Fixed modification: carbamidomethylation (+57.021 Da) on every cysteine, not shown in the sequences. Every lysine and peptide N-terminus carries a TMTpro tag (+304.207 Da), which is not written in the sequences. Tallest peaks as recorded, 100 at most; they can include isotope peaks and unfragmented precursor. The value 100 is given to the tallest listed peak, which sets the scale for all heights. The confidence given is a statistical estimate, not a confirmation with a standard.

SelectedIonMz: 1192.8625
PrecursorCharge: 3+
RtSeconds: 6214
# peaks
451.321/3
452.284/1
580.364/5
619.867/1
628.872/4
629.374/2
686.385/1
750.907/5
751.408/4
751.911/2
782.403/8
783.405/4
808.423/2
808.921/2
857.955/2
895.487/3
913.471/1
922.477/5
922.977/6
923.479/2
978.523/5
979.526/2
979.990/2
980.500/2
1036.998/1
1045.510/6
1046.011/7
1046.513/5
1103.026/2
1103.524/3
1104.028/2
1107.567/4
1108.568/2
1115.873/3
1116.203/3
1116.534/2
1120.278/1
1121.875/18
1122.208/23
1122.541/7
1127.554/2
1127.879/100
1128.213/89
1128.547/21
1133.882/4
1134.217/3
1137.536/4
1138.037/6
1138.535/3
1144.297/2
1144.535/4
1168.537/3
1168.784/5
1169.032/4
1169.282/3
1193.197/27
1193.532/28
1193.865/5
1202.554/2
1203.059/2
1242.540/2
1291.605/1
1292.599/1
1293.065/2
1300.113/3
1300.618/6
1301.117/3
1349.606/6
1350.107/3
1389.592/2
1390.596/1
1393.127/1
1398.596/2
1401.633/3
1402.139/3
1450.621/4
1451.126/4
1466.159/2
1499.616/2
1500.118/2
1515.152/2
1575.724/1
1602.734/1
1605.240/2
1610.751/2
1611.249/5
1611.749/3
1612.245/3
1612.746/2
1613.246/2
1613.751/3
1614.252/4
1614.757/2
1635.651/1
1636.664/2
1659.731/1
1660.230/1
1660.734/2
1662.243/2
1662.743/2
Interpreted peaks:
451.321  y1+
452.284  b1+
580.364  y2+
619.867  y5-H2O++
628.872  y5++
629.374  y5++ isotope
686.385  y6++
750.907  y7++
751.408  y7++ isotope
751.911  y7++ 2nd isotope
782.403  b4+
783.405  b4+ isotope
808.423  y8++
808.921  y8++ isotope
857.955  y9++
895.487  b5+
913.471  y10-H2O++
922.477  y10++
922.977  y10++ isotope
923.479  y10++ 2nd isotope
978.523  b6-H3PO4+
979.526  b6-H3PO4+ isotope
979.990  y11++
980.500  y11++ isotope
1036.998  y12-NH3++
1045.510  y12++
1046.011  y12++ isotope
1046.513  y12++ 2nd isotope
1103.026  y13++
1103.524  y13++ isotope
1104.028  y13++ 2nd isotope
1107.567  b7-H3PO4+
1108.568  b7-H3PO4+ isotope
1137.536  y14-H3PO4++
1138.037  y14-H3PO4++ isotope
1138.535  y14-H3PO4++ 2nd isotope
1242.540  y15-NH3++
1389.592  b9-H3PO4+
1390.596  b9-H3PO4+ isotope
1635.651  b11-H3PO4+
1636.664  b11-H3PO4+ isotope
Shortlist:
1) FNTDLT[Phospho]ES[Phospho]DMDEVDEDEKDEK | 0.99
Modified residues: phosphorylation on T6 and phosphorylation on S8
Formula: C125[13C]21H231N27[15N]6O63P2S
Calculated mass: 3575.5609 Da
Error: +1.3 ppm
Explained intensity: 22%
Bonds covered: 14 of 20
Protein match: Mannose-6-phosphate isomerase, putative (PF3D7_0801800, Q8IAL6)
Residues: 585-605
Taxon: Plasmodium falciparum
Observed mass: 3575.566 Da
Residues the ladder does not order: N2-D4, T6-S8, E17-D19

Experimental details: Derived from Plasmodium falciparum 3D7. The sample: strain: 3D7; material: schizonts; treatment: compound 2 for 2 h then washout for 15 min; extract: phosphopeptides (SMOAC TiO2 and Fe-NTA), high pH reversed-phase fraction; tmt mix: PKG-GFP control, pkg T695A and pkg T695E lines (rapamycin treated), 3 biological x 2 technical replicates; fraction: 4. Digestion protease: trypsin. Instrument and fragmentation method: Orbitrap Eclipse, CID.